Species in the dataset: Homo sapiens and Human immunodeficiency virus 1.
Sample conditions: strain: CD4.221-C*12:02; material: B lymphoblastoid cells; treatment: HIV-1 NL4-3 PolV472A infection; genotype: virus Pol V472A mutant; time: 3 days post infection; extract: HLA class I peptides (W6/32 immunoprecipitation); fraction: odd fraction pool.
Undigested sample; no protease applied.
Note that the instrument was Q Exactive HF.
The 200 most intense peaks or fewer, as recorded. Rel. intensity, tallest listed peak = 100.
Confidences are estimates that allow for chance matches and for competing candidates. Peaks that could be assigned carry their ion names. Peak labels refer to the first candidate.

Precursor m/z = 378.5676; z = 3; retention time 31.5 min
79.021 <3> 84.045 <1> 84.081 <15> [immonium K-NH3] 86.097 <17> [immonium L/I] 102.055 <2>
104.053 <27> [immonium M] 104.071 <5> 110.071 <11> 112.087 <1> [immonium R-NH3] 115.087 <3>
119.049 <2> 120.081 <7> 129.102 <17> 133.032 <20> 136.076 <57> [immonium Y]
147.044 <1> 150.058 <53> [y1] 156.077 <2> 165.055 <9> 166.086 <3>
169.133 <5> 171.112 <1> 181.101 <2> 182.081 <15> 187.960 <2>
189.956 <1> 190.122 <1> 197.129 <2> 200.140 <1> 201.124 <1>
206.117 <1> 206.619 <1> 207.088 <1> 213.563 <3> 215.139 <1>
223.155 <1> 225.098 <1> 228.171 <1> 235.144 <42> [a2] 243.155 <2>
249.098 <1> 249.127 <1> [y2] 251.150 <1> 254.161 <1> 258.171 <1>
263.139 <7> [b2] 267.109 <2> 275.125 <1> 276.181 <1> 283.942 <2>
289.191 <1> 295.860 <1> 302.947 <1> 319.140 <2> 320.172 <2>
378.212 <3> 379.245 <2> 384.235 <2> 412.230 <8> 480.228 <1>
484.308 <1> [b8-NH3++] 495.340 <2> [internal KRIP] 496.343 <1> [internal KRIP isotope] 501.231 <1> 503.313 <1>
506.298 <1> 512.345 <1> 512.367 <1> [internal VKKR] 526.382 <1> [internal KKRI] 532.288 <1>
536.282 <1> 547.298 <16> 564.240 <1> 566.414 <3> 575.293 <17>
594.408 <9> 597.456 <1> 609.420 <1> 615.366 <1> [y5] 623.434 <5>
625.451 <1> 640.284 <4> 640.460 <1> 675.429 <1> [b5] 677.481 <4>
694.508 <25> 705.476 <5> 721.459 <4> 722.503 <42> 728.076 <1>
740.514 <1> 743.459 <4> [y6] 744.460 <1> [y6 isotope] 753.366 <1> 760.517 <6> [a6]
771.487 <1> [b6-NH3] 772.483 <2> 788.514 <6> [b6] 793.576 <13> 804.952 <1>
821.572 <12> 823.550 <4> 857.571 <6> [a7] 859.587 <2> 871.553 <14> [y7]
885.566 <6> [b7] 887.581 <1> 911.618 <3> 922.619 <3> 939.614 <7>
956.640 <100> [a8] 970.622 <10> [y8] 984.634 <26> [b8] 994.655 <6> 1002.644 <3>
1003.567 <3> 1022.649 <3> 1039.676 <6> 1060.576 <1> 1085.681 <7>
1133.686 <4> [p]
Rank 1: YVKKRIPVM
Estimated probability: 99%
Mods: none
Formula: C53H92N14O11S
Mass error: +1.7 ppm
Explained intensity: 52%
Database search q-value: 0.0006
Source protein: Dedicator of cytokinesis protein 9 (DOCK9, Q9BZ29)